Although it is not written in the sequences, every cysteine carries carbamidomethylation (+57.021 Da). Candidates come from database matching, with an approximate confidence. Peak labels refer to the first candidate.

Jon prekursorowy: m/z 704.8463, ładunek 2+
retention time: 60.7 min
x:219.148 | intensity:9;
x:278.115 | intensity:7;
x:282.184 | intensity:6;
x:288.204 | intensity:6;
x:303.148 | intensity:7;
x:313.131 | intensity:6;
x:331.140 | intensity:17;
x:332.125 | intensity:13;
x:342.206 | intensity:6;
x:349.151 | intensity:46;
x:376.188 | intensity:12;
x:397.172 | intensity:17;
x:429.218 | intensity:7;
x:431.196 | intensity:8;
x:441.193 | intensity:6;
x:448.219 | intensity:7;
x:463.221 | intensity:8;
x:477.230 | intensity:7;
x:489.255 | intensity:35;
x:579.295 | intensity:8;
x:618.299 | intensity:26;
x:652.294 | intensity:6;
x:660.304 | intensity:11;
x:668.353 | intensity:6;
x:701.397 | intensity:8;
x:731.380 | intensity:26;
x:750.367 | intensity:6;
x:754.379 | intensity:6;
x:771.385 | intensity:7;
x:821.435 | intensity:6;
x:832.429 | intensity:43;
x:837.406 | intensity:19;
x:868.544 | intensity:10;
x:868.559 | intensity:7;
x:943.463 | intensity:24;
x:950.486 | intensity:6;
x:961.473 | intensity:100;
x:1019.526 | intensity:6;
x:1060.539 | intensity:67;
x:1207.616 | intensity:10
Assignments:
m/z 331.140: b(3)-H2O
m/z 332.125: b(3)-NH3
m/z 349.151: b(3)
m/z 376.188: int. FVE
m/z 431.196: b(4)-NH3
m/z 448.219: b(4)
m/z 463.221: int. SFVE
m/z 489.255: y(4)
m/z 618.299: y(5)
m/z 660.304: b(6)-H2O
m/z 731.380: y(6)
m/z 832.429: y(7)
m/z 943.463: y(8)-H2O
m/z 961.473: y(8)
m/z 1060.539: y(9)
m/z 1207.616: y(10)
Match: NSFVETLEGWAR
Assignment confidence: firm, 99%
Modified residues: none
Chemical formula: C63H93N17O20
Precursor error: -0.2 ppm
Share of listed intensity explained: 71%
Bond coverage: 7 of 11
Precursor neutral mass: 1407.678 Da

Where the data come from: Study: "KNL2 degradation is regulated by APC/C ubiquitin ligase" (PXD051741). Sample: Arabidopsis thaliana. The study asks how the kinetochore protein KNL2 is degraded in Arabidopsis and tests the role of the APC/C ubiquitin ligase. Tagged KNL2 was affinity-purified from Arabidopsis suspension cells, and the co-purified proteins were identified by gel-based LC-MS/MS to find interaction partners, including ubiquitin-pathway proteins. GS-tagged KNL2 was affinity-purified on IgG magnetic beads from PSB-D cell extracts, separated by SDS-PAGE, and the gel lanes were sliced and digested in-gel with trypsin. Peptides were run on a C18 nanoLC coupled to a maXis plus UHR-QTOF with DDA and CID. The protein sample was treated with trypsin for digestion. The instrument used was maXis.